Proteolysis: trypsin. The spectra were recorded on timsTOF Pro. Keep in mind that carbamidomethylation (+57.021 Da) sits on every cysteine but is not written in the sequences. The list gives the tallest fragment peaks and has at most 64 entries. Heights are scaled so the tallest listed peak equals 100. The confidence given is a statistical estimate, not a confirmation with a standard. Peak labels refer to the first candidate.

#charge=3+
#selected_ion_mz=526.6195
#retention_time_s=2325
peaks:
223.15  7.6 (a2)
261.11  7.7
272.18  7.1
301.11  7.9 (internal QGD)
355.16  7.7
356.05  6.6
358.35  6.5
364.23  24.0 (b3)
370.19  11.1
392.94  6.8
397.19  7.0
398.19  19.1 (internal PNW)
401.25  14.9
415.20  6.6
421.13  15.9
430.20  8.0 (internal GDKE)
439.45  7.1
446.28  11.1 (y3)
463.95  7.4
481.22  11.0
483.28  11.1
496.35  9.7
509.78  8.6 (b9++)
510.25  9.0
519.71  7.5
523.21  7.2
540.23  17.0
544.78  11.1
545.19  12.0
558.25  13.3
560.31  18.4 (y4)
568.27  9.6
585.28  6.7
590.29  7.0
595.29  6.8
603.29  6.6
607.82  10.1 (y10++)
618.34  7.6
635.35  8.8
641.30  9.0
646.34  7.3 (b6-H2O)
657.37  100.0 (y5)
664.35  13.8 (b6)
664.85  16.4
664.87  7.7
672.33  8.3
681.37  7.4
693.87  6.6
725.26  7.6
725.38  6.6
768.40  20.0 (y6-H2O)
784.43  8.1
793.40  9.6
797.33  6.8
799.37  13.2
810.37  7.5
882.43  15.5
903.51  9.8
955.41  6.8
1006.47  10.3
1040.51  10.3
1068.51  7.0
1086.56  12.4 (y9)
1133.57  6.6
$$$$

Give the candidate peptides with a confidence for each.
LHLQGDKEPNWLK
Confidence: 99%